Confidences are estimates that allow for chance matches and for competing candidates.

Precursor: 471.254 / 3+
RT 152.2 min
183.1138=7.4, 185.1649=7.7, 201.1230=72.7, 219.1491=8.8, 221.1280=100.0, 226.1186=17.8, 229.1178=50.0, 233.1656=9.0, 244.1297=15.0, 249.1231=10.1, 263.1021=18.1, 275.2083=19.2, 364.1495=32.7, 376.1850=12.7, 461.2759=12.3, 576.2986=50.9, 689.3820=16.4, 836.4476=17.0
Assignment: TFDLVFIDADKK
Reliability: 99%
Other possibilities: nothing close
Theoretical neutral mass: 1410.7395 Da
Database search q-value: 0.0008
Measured neutral mass: 1410.740 Da
Specificity: one end was not made by the enzyme
Residues whose order the peaks leave open: T1-F2, L4-V5, A9-D10
Fragment annotation:
183.1138=7.4 "unassigned", 185.1649=7.7 "unassigned", 201.1230=72.7 "internal DL-CO", 219.1491=8.8 "unassigned", 221.1280=100.0 "a2", 226.1186=17.8 "unassigned", 229.1178=50.0 "internal DL", 233.1656=9.0 "unassigned", 244.1297=15.0 "internal DK", 249.1231=10.1 "b2", 263.1021=18.1 "internal FD", 275.2083=19.2 "y2", 364.1495=32.7 "b3", 376.1850=12.7 "internal FDL", 461.2759=12.3 "y4", 576.2986=50.9 "b5", 689.3820=16.4 "y6", 836.4476=17.0 "b7"

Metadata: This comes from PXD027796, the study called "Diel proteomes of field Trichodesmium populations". Recorded for this sample: organism: Trichodesmium; material: colonies of mixed morphology; setting: open ocean surface, subtropical Atlantic; extract: SDS protein extract, tryptic digest. Digestion enzyme: trypsin. The experiment used Q Exactive HF as its mass spectrometer.